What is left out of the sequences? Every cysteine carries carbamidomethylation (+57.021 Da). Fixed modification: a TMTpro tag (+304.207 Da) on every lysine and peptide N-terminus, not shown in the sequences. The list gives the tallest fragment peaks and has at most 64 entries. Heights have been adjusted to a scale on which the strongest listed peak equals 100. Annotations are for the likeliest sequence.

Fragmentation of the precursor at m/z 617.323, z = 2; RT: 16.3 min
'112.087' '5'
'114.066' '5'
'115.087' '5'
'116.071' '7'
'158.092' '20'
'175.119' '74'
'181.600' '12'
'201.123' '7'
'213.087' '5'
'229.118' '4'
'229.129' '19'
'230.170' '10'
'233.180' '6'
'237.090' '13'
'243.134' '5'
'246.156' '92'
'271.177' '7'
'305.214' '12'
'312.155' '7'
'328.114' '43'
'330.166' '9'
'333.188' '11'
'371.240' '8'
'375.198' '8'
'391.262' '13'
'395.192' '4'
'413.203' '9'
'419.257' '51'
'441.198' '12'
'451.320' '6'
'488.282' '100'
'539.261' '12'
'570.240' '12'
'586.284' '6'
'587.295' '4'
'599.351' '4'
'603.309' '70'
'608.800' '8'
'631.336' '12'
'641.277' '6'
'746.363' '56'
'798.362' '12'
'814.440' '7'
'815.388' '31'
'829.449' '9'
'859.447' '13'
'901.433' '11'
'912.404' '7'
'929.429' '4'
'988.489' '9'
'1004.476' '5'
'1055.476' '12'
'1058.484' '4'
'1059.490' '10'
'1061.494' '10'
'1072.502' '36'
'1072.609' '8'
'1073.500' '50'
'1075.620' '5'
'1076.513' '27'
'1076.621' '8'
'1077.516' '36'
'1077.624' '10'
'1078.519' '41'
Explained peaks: 175.12 y1 +R | 246.16 y2 +A | 375.20 y3 +E | 488.28 y4 +L | 603.31 y5 +D | 815.39 y7 +PD | 419.26 b1 +N | 631.34 b3 +PD | 746.36 b4 +D | 859.45 b5 +L | 988.49 b6 +E | 158.09 y1-NH3 | 229.13 y2-NH3 | 586.28 y5-NH3 | 798.36 y7-NH3 | 391.26 a1 | 201.12 DL-CO internal | 213.09 PD internal | 229.12 DL internal | 243.13 LE internal | 328.11 PDD internal | 441.20 PDDL internal | 570.24 PDDLE internal | 641.28 PDDLEA internal | 112.09 immonium R-NH3 | 305.21 intact tag
Sequence: NPDDLEAR
Probability: 99%
Could also be: -
PTMs: only the fixed ones
Calculated monoisotopic mass: 1232.6322 Da
Cleavages seen: 6 of 7
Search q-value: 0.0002
Protein: Hydroxyacid-oxoacid transhydrogenase, mitochondrial (Adhfe1, Q8R0N6)
Location: 298-305
Organism: Mus musculus
Order taken from the database: P2-D3

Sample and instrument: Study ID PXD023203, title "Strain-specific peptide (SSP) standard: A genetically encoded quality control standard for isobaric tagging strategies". Source organism: Mus musculus. Mouse liver proteins digested with trypsin, peptides labelled with TMTpro 16-plex, pooled 1:1 across channels, C18 SPE; Orbitrap Eclipse LC-MS with hrMS2, SPS-MS3 or RTS-MS3 acquisition, with or without FAIMS. Recorded for this sample: material: liver; mixed channels: liver from 8 mouse strains (129S1/SvImJ, A/J, C57BL/6J, CAST/EiJ, NOD/ShiLtJ, NZO/HlLtJ, PWK/PhJ, WSB/EiJ). The protease here was trypsin. The measurements used Orbitrap Eclipse as the mass spectrometer and HCD for fragmentation.